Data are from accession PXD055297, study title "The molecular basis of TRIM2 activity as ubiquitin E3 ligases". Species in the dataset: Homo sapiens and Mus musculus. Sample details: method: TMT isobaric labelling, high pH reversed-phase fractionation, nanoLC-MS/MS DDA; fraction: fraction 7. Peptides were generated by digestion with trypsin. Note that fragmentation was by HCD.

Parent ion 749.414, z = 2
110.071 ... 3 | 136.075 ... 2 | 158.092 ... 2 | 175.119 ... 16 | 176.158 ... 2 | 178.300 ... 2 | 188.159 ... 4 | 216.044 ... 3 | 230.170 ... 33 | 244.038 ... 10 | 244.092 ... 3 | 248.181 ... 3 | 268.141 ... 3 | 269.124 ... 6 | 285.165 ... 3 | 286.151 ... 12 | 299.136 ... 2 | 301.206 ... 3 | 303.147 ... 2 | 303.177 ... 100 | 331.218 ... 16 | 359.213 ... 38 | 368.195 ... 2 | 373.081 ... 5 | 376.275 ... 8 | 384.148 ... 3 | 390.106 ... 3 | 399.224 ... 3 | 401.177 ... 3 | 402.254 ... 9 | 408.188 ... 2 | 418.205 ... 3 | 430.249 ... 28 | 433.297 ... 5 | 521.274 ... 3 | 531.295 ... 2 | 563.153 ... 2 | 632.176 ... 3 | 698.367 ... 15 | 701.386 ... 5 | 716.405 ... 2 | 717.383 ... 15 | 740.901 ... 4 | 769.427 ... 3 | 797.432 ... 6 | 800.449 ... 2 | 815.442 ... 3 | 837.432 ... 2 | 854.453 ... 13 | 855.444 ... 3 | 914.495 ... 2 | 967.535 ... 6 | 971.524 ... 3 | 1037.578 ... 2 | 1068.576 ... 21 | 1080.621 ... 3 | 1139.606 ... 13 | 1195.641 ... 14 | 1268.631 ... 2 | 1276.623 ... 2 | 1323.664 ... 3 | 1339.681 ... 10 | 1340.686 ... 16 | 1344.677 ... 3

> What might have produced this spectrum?
(tmt)-EAPGNVGLLDQR
Assignment confidence: 99%
Not ruled out: none found

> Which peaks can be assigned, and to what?
y(2) 303.177
b(1) 359.213
whole tag 230.170
b(2) 430.249
y(10) 1068.576
y(1) 175.119
a(1) 331.218
b(5) 698.367
b(10) 1195.641
y(11) 1139.606
b(7) 854.453
y(2)-NH3 286.151
a(2) 402.254
b(6) 797.432
internal PGN 269.124
b(8) 967.535
y(6) 701.386
precursor-NH3(2+) 740.901
y(3)-NH3 401.177
b(9) 1080.621
y(9) 971.524
y(2)-H2O 285.165
internal DQ 244.092
internal GLLD 399.224
y(3) 418.205
y(7) 800.449
y(8) 914.495
y(4) 531.295
b(7)-NH3 837.432
y(1)-NH3 158.092

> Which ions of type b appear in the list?
b1, b2, b5, b6, b7, b8, b9 and b10.

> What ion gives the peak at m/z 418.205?
The identity of the m/z 418.205 peak is y(3): the last 3 residues (DQR), charge 1+.